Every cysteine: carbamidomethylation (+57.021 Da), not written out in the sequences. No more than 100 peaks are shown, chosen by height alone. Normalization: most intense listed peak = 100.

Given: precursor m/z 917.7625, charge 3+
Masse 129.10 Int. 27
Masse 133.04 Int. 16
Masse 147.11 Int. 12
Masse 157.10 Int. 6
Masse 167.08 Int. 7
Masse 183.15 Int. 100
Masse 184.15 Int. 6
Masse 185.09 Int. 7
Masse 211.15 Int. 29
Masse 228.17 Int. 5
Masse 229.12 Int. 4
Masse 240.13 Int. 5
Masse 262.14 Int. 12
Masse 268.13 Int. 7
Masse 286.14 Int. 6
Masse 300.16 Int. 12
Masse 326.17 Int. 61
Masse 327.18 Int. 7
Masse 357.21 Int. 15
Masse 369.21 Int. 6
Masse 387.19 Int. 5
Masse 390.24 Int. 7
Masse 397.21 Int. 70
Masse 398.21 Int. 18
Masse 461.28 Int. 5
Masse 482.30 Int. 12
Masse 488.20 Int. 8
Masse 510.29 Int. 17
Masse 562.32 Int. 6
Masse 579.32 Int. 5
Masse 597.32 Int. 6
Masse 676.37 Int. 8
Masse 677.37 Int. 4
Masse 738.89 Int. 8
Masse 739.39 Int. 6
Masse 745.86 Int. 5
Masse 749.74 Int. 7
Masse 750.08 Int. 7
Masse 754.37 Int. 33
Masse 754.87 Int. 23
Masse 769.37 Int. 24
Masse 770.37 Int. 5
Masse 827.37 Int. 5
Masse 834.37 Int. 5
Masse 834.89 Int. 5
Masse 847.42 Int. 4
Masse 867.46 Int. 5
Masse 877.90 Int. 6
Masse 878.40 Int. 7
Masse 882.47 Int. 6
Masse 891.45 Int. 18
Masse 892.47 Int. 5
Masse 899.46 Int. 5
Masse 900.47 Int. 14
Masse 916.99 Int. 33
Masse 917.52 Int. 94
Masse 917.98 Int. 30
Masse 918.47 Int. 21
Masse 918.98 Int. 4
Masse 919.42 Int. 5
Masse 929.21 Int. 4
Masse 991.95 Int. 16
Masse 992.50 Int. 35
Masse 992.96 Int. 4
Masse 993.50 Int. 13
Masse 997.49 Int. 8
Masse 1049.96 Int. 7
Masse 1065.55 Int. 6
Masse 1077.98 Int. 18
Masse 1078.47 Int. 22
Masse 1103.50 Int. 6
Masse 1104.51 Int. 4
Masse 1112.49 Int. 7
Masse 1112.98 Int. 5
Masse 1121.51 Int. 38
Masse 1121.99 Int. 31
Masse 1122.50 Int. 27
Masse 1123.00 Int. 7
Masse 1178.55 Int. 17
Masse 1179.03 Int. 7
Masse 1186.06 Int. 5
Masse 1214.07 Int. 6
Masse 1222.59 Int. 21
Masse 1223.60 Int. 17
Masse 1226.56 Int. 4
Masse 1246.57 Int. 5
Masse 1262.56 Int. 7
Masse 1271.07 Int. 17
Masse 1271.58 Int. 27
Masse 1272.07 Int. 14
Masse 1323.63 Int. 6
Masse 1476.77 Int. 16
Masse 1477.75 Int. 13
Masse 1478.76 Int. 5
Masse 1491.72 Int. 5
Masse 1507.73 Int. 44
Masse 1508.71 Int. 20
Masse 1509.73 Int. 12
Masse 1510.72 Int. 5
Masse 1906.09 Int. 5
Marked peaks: 147.11 y1, 262.14 y2, 390.24 y3, 461.28 y4, 562.32 y5, 676.37 y6, 891.45 y8, 992.50 y9, 1222.59 y11, 1323.63 y12, 1507.73 y14, 754.37 y14++, 834.37 y15++, 877.90 y16++, 991.95 y18++, 1077.98 y20++, 1121.51 y21++, 1271.07 y24++, 211.15 b2, 326.17 b3, 397.21 b4, 510.29 b5, 597.32 b6, 769.37 b8, 882.47 b9, 997.49 b10, 129.10 y1-H2O, 745.86 y14-NH3++, 1112.49 y21-H2O++, 1262.56 y24-NH3++, 579.32 b6-H2O, 1226.56 b12-H2O, 183.15 a2, 369.21 a4, 482.30 a5, 157.10 internal PS-CO, 167.08 internal PS-H2O, 185.09 internal PS, 229.12 internal ID, 286.14 internal GDL, 300.16 internal IDA, 387.19 internal DALS, 133.04 imm C(cam), 184.15 a2 M+1, 327.18 b3 M+1, 398.21 b4 M+1, 677.37 y6 M+1, 754.87 y14++ M+1, 770.37 b8 M+1, 878.40 y16++ M+1, 993.50 y9 M+1, 1078.47 y20++ M+1, 1112.98 y21-H2O++ M+1, 1223.60 y11 M+1, 1271.58 y24++ M+1, 1272.07 y24++ M+2
Likeliest peptide: PIDALSGDLDSCPSTTETSQNTAKDK
P(correct): 0.99
Modified residues: only the fixed ones
Share of listed intensity explained: 64%
From protein: Calpastatin (CAST, P20810)
Location: 650-675
Protein's organism: Homo sapiens
Residues the ladder does not order: P1-I2, G7-D8, P13-S14, T16-E17, S19-Q20

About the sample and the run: Source species: Homo sapiens. Conditions of this sample: material: cell line; strain: OVCA433. Fragmentation: HCD.